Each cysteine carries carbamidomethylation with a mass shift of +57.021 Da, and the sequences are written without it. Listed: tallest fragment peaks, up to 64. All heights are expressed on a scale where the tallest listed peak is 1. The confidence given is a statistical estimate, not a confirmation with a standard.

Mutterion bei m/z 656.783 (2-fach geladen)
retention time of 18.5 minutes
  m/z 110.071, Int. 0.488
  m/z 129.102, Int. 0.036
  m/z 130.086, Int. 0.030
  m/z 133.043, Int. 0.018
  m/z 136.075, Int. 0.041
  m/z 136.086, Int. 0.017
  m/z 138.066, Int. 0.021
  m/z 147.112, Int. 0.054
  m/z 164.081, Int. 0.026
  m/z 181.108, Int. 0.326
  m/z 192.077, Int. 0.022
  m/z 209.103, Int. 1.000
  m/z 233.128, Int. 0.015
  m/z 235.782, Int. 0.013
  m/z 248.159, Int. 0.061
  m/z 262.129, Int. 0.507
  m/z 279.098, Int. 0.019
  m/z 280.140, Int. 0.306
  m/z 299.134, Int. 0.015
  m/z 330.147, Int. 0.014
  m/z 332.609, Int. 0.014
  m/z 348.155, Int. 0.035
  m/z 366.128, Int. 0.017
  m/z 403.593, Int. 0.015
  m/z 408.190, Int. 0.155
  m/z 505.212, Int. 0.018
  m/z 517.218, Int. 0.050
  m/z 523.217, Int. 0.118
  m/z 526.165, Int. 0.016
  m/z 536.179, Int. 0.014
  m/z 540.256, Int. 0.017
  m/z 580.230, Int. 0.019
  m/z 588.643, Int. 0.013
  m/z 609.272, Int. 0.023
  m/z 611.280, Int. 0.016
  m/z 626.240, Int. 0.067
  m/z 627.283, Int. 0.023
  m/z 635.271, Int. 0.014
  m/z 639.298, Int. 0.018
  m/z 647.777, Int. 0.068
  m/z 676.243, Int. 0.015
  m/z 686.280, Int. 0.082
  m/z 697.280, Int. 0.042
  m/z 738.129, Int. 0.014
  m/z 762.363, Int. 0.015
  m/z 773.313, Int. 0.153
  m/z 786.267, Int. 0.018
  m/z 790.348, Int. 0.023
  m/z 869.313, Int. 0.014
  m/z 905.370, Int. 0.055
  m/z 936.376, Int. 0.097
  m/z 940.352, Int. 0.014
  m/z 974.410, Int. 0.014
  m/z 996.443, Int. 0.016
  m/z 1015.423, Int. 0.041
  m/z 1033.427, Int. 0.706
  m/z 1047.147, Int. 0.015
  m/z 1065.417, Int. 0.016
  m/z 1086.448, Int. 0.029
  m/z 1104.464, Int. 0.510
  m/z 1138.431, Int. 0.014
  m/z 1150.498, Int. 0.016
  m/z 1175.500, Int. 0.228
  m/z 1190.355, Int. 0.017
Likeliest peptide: HAAPYSYDCTK
Est. probability: 0.99
Modified residues: only the fixed ones | Chemical formula: C57H81N15O19S | Monoisotopic mass: 1311.5554 Da | Backbone bonds with an ion: 10 of 10 | Order taken from the database: none
Identified fragments:
147.112: y1
248.159: y2
408.190: y3
523.217: y4
686.280: y5
773.313: y6
936.376: y7
1033.427: y8
517.218: y8++
1104.464: y9
1175.500: y10
209.103: b2
280.140: b3
540.256: b5
627.283: b6
790.348: b7
905.370: b8
1065.417: b9
129.102: y1-H2O
130.086: y1-NH3
1015.423: y8-H2O
1086.448: y9-H2O
262.129: b3-H2O
609.272: b6-H2O
181.108: a2
647.777: parent-H2O++
279.098: internal YD
348.155: internal PYS
366.128: internal SYD
626.240: internal PYSYD
110.071: imm H
133.043: imm C(cam)
136.075: imm Y

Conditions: Sample conditions: run type: standard. The spectra were recorded with HCD fragmentation. Material: synthetic peptides.